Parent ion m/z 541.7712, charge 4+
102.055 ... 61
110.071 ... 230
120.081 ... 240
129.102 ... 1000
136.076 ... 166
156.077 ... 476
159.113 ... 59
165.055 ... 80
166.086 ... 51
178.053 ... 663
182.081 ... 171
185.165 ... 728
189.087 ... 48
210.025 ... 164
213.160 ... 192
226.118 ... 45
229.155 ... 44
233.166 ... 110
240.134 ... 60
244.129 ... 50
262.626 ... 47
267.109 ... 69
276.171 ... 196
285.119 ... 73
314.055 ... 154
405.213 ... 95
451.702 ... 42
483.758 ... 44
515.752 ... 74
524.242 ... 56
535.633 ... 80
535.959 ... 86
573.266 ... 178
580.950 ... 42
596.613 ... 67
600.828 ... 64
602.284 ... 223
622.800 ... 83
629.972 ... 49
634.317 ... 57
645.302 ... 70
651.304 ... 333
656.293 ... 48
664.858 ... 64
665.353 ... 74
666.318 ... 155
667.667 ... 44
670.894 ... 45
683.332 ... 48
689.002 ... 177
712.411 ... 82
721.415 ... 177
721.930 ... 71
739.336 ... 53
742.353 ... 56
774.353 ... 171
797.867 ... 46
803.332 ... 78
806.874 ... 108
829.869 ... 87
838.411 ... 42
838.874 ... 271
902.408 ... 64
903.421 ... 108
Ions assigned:
m/z 102.06: E immonium
m/z 110.07: H immonium
m/z 120.08: F immonium
m/z 156.08: y1
m/z 185.17: a2
m/z 213.16: b2
m/z 244.13: internal DK
m/z 262.63: y4-NH3^2
m/z 267.11: y2-H2O
m/z 276.17: internal FK
m/z 285.12: y2
m/z 405.21: internal FKE
m/z 451.70: y7^2
m/z 515.75: y8^2
m/z 524.24: y4-NH3
m/z 573.27: y9^2
m/z 602.28: y15^3
m/z 622.80: y10^2
m/z 634.32: y11-CH4SO^2
m/z 651.30: y16^3
m/z 656.29: y5
m/z 666.32: y11^2
m/z 689.00: y17^3
m/z 739.34: y6-CH4SO
m/z 742.35: y13-CH4SO^2
m/z 774.35: y13^2
m/z 803.33: y6
m/z 806.87: y14-CH4SO^2
m/z 829.87: y14-H2O^2
m/z 838.87: y14^2
m/z 902.41: y7
First choice: VLFKESESVDKVM[Oxidation]DQKEH [very strong, 99%]
Modifications: oxidation on M13
Monoisotopic mass: 2163.0518 Da
Mass error: +1.8 ppm
Share of listed intensity explained: 54%
Backbone bonds with an ion: 14 of 17
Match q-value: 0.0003
Precursor neutral mass: 2163.056 Da

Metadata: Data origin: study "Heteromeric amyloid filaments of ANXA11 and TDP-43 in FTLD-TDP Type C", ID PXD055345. Organism: Homo sapiens. The sample: material: prefrontal cortex, sarkosyl-insoluble filament extract; clinical group: FTLD-TDP type C; extract: sarkosyl-insoluble, chymotrypsin digest; fraction: 2. The proteins were cleaved with chymotrypsin. Spectra were acquired by HCD fragmentation; the instrument was Q Exactive Plus.